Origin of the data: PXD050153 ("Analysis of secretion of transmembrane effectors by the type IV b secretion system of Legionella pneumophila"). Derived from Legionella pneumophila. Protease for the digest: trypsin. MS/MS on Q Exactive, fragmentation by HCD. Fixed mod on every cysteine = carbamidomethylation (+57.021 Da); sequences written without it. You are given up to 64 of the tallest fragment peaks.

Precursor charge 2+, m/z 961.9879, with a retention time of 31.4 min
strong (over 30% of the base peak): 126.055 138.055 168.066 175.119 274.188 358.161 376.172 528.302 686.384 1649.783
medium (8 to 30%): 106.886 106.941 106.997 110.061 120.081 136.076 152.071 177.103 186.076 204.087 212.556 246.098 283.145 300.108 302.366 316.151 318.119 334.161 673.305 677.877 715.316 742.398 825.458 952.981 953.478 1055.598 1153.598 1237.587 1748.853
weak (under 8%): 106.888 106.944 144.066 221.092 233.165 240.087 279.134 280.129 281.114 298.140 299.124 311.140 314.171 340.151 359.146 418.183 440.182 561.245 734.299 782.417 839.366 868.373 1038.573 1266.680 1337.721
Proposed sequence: YFEEALDNVRPSVEVR - 90%
Formula: C85H131N23O28 | Theoretical neutral mass: 1921.9534 Da | Intensity explained: 45% | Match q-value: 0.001 | Protein match: Small ribosomal subunit protein uS7 (rpsG, Q5ZYP7) | Protein positions: 79-94 | Taxon: Legionella pneumophila | Stretches of unproven order: Y1-F2, A5-D7, N8-R10, P11-E14
Peak identities: imm(F) = 120.08 | imm(Y) = 136.08 | y1 = 175.12 | y2 = 274.19 | a2 = 283.15 | SVE-H2O internal = 298.14 | b2 = 311.14 | EAL internal = 314.17 | SVE internal = 316.15 | b3 = 440.18 | y9++ = 528.30 | y12++ = 677.88 | y6 = 686.38 | y13++ = 742.40 | y7-NH3 = 825.46 | b7 = 868.37 | precursor-H2O++ = 952.98 | precursor-NH3++ = 953.48 | y9-NH3 = 1038.57 | y9 = 1055.60 | y10-NH3 = 1153.60 | b10 = 1237.59 | y11-NH3 = 1266.68 | y12-NH3 = 1337.72 | b14 = 1649.78 | b15 = 1748.85